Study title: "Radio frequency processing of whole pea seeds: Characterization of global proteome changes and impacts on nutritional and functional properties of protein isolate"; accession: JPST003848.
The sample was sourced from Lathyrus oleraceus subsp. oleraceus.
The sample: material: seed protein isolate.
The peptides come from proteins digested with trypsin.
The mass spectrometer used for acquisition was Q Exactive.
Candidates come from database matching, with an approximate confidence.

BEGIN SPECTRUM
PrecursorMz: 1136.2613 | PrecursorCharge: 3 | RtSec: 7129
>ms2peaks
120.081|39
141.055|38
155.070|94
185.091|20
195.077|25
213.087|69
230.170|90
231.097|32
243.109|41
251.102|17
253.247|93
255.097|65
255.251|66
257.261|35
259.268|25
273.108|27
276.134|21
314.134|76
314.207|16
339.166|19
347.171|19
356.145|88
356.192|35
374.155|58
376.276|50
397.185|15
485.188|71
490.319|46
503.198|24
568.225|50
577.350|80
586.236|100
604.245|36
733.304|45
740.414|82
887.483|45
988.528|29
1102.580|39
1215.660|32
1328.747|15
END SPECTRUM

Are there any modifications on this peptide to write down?
Yes, it bears acetylation on the N-terminus and a TMT 6/10/11-plex tag on K27.

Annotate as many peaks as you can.
b5-H2O 586.24
cleaved tag 230.17
b3-H2O 356.15
y4 740.41
y3 577.35
b4-H2O 485.19
internal-ET-H2O 213.09
b2-H2O 255.10
b3 374.16
y1 376.28
y2 490.32
b6-H2O 733.30
y5 887.48
internal-NQ 243.11
y7 1102.58
imm F 120.08
b5 604.25
internal-INQ 356.19
y8 1215.66
internal-ET 231.10
y6 988.53
b2 273.11
b4 503.20
internal-FQ 276.13
internal-AFQ 347.17
internal-YS 251.10
internal-LLS 314.21
y9 1328.75

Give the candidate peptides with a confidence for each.
[+42.0106]-TETETFAFQAEINQLLSLIINTFYSNK[+229.1629]
Estimated confidence: 99%

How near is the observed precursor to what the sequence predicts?
The calculated m/z is 1136.2588, so the error is +2.2 ppm.

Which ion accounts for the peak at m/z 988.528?
At m/z 988.528: y6, corresponding to the last 6 residues (TFYSNK), charge 1+.